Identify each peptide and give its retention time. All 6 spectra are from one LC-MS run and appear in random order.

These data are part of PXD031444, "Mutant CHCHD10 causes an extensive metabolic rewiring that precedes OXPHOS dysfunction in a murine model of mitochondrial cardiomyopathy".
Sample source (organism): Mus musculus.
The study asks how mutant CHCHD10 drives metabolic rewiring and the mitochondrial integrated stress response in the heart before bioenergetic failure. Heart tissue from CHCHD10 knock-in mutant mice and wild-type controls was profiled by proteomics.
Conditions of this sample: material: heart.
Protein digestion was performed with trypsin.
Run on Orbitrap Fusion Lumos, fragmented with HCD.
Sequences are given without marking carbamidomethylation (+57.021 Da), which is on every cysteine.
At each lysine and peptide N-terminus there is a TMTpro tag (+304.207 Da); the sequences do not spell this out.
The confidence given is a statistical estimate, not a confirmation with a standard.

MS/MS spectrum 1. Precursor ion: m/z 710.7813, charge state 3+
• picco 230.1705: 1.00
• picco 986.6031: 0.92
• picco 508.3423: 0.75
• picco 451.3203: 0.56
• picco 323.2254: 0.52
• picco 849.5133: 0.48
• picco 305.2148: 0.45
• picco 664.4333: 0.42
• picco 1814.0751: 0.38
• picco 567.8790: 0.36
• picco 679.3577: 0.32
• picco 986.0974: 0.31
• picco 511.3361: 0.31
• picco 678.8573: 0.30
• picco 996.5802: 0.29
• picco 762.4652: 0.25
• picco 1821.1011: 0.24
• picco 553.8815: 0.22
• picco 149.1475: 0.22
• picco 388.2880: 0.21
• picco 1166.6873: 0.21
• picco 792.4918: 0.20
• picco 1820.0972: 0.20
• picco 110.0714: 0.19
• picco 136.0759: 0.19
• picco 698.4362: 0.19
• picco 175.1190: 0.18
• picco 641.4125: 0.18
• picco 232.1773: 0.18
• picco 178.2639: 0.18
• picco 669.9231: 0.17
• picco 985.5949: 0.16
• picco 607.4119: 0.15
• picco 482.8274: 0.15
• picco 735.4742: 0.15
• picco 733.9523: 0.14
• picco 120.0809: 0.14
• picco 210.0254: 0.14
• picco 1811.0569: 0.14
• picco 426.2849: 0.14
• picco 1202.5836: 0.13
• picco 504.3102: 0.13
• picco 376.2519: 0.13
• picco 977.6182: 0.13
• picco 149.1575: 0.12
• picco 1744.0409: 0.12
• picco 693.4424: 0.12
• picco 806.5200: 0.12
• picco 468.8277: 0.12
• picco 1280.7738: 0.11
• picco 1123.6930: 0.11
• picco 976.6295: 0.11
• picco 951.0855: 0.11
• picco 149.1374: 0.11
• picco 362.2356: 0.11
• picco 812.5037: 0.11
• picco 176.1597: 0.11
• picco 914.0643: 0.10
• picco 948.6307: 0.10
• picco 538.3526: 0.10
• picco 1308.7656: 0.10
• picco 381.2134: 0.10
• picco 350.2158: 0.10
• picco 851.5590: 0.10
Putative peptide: GGKIGLFGGAGVGK
Estimated confidence: 0.99
Also possible: n/a
Marked peaks: imm. F 120.0809, cleaved tag 305.2148, b1 362.2356, b3^2 426.2849, y1 451.3203, b4^2 482.8274, y2 508.3423, b5^2 511.3361, b6^2 567.8790, y3 607.4119, b7^2 641.4125, y4 664.4333, b8^2 669.9231, b9^2 698.4362, b10^2 733.9523, y5 735.4742, b11^2 762.4652, y6 792.4918, y7 849.5133, b3 851.5590, y8 996.5802, y10 1166.6873
tR = 61.5 min

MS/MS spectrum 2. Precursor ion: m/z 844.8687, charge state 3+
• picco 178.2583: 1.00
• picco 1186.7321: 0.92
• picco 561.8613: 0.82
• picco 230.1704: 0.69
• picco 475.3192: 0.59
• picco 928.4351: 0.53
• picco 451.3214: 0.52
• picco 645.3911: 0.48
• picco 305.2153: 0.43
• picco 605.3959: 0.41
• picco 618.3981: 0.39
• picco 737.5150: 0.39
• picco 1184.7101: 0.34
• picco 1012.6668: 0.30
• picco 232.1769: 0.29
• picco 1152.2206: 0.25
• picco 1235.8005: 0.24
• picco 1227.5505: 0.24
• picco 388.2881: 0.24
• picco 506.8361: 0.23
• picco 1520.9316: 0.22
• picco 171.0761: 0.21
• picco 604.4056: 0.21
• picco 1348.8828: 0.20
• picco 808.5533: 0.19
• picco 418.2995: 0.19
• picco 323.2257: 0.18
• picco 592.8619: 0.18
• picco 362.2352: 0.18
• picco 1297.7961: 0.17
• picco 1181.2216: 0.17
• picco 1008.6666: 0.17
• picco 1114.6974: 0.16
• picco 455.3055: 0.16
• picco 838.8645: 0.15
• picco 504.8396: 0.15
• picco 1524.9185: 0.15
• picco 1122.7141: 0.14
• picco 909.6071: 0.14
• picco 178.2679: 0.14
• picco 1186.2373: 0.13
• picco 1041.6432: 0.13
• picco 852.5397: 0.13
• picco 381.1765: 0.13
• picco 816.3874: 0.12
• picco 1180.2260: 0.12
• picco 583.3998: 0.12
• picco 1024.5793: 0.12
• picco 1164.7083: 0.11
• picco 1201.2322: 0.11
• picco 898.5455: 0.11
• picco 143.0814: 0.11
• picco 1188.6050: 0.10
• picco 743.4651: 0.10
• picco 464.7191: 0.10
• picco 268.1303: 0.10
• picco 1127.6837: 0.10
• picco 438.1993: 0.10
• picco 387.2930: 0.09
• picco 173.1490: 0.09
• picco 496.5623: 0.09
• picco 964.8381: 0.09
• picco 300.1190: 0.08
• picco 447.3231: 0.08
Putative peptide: KATVNLLGDEKK
Estimated confidence: 0.99
Also possible: n/a
Marked peaks: cleaved tag 305.2153, y1 451.3214, b3^2 455.3055, b4^2 504.8396, y3^2 506.8361, b5^2 561.8613, y5^2 592.8619, b6^2 618.3981, b1 737.5150, b2 808.5533, parent-H2O^3 838.8645, y11^2 898.5455, b3 909.6071, b4 1008.6666, y3 1012.6668, b11^2 1041.6432, b5 1122.7141, y4 1127.6837, y5 1184.7101, b6 1235.8005, y6 1297.7961, b7 1348.8828, b9 1520.9316, y8 1524.9185
tR = 50.7 min

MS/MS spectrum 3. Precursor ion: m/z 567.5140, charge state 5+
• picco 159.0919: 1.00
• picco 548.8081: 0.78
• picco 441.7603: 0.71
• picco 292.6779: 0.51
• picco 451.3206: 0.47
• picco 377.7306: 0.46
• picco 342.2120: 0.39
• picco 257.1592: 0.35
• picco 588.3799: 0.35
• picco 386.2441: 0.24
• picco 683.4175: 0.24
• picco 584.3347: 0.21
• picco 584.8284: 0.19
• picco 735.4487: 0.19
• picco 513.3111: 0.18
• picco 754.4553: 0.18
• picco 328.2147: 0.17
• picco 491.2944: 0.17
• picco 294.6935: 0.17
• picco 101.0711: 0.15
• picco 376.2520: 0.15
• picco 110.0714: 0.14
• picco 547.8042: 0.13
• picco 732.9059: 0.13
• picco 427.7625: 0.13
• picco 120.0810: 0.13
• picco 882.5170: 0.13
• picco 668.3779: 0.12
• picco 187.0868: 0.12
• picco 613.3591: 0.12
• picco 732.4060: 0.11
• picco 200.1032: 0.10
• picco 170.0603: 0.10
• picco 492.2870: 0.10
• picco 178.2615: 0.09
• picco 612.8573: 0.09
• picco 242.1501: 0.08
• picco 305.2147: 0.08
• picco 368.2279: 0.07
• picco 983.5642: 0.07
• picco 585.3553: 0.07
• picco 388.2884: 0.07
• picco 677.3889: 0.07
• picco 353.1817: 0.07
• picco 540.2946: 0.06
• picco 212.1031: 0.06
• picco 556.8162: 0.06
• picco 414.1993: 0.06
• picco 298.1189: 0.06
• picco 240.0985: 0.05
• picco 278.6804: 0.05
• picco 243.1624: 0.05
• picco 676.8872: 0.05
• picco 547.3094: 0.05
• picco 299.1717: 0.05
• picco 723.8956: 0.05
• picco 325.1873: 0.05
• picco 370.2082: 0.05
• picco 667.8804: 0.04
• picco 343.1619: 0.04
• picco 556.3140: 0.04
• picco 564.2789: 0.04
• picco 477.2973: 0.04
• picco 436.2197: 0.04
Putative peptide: AHAVAQVDAWQQLQTFFHK
Estimated confidence: 0.99
Also possible: n/a
Marked peaks: imm. Q 101.0711, imm. H 110.0714, imm. F 120.0810, imm. W 159.0919, int AQ 200.1032, int QL 242.1501, b2^2 257.1592, b3^2 292.6779, y2^2 294.6935, int VAQ 299.1717, cleaved tag 305.2147, b4^2 342.2120, int QVD 343.1619, y3^2 368.2279, int QQL 370.2082, b1 376.2520, b5^2 377.7306, int AQVD 414.1993, b6^2 441.7603, y1 451.3206, b7^2 491.2944, y5^2 492.2870, b2 513.3111, b8-NH3^2 540.2946, y6-H2O^2 547.3094, y6-NH3^2 547.8042, b8^2 548.8081, y6^2 556.3140, y6^2 isotope 556.8162, y2 588.3799, y7^2 612.8573, y7^2 isotope 613.3591, y8-H2O^2 667.8804, y8-NH3^2 668.3779, y8^2 676.8872, y8^2 isotope 677.3889, b4 683.4175, y9-NH3^2 732.4060, y9-NH3^2 isotope 732.9059, y3 735.4487, b5 754.4553, b6 882.5170, y5 983.5642
tR = 90.8 min

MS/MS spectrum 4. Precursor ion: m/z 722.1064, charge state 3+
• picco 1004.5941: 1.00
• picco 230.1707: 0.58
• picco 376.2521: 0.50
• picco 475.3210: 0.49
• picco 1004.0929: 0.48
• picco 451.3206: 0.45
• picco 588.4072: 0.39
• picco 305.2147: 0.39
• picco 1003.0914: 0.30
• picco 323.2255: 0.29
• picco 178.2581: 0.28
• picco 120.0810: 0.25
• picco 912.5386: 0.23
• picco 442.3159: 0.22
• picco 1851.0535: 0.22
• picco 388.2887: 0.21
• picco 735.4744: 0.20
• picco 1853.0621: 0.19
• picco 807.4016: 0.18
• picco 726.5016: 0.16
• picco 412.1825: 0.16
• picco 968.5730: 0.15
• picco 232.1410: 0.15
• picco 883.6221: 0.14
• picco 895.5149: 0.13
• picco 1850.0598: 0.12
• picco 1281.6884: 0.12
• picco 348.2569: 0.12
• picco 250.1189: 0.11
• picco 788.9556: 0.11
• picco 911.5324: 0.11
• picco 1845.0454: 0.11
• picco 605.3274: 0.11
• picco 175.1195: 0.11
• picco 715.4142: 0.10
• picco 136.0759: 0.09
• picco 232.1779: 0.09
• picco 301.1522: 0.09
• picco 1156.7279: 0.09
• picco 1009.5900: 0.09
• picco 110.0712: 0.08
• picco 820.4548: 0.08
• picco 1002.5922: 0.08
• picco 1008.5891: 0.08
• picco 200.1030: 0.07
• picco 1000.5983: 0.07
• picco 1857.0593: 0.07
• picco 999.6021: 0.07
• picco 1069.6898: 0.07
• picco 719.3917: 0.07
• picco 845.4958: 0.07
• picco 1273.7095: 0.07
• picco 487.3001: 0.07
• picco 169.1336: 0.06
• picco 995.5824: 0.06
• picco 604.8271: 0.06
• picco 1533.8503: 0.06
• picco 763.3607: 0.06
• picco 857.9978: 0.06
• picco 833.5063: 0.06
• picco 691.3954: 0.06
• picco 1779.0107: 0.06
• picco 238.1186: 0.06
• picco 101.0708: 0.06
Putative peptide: AVIFCLSADKK
Estimated confidence: 0.99
Also possible: n/a
Marked peaks: imm. F 120.0810, cleaved tag 305.2147, a1 348.2569, b1 376.2521, y2^2 442.3159, y1 451.3206, b2 475.3210, b3 588.4072, b4 735.4744, y8^2 788.9556, y9^2 845.4958, y2 883.6221, b6 1008.5891, b6 isotope 1009.5900, y4 1069.6898, y5 1156.7279, b9 1281.6884
tR = 69.1 min

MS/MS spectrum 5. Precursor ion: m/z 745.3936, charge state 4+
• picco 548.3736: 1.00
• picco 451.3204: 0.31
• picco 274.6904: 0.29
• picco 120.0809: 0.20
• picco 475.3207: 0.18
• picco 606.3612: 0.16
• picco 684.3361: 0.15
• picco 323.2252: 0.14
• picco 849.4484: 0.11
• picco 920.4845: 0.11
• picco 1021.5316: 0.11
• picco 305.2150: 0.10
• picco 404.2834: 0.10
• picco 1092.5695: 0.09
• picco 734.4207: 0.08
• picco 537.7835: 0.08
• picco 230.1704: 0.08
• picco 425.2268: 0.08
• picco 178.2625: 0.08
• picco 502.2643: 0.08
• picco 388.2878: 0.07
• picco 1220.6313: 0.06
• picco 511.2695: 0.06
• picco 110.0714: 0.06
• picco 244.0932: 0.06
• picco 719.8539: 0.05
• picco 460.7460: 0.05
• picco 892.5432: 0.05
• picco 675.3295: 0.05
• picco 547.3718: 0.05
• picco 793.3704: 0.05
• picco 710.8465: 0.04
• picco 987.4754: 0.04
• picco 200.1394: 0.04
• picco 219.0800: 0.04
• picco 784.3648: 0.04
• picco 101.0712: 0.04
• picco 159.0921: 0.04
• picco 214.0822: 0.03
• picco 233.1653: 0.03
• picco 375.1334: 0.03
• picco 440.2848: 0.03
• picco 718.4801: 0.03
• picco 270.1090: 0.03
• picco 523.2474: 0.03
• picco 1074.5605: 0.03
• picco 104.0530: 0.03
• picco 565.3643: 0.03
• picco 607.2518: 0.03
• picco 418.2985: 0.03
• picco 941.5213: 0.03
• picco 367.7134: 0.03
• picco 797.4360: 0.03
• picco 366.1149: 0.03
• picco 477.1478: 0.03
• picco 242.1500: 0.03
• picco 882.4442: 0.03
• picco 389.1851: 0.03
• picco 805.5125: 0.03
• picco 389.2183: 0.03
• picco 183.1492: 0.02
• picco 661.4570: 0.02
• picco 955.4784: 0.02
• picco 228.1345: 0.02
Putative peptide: VAMQDATAQM[Oxidation]AM[Oxidation]LQFISSGLPK
Estimated confidence: 0.90
Also possible: n/a
Marked peaks: imm. Q 101.0712, imm. M 104.0530, imm. F 120.0809, int M[Oxidation]A 219.0800, int LQ 242.1500, int QD 244.0932, y2^2 274.6904, cleaved tag 305.2150, int M[Oxidation]AM[Oxidation] 366.1149, int MQD 375.1334, int M[Oxidation]LQ 389.1851, int LQF 389.2183, b1 404.2834, y1 451.3204, b2 475.3207, y2 548.3736, b3 606.3612, y3 661.4570, y4 718.4801, b4 734.4207, y5 805.5125, b5 849.4484, y6 892.5432, b6 920.4845, b7 1021.5316, b8-H2O 1074.5605, b8 1092.5695, b9 1220.6313
tR = 86.9 min

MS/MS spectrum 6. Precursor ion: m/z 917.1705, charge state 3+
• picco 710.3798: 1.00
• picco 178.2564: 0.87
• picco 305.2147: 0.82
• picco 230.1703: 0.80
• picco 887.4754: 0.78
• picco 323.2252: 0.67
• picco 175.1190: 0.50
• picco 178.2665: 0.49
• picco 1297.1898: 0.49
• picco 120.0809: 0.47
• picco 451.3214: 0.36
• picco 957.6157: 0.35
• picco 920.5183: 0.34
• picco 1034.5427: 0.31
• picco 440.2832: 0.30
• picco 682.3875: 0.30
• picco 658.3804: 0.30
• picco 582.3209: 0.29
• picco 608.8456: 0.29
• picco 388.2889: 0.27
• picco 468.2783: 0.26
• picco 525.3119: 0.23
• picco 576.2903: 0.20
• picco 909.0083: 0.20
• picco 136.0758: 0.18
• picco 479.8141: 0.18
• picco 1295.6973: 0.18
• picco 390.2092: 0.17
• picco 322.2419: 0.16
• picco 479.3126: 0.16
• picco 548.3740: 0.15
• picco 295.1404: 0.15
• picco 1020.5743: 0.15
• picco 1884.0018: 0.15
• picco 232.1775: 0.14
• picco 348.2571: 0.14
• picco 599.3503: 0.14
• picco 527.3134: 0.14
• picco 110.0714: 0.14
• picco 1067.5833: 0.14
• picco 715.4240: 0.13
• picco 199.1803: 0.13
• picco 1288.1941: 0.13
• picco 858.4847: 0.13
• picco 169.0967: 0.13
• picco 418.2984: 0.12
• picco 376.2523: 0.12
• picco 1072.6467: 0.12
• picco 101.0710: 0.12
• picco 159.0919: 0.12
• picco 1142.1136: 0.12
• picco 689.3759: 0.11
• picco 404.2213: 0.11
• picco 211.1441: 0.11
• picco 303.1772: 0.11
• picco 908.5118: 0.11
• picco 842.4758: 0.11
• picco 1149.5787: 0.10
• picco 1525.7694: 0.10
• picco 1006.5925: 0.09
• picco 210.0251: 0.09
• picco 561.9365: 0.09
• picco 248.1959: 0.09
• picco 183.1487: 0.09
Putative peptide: YGGQPLFSEKFPTLWSGAR
Estimated confidence: 0.99
Also possible: n/a
Marked peaks: imm. Q 101.0710, imm. F 120.0809, imm. Y 136.0758, imm. W 159.0919, y1 175.1190, y3 303.1772, cleaved tag 305.2147, y4 390.2092, a1 440.2832, b1 468.2783, y5 576.2903, b3 582.3209, a4 682.3875, y6 689.3759, b4 710.3798, b10^2 858.4847, y8 887.4754, b6 920.5183, int PLFSEK 1006.5925, y15^2 1020.5743, y9 1034.5427, b7 1067.5833, b18^2 1288.1941
tR = 90.6 min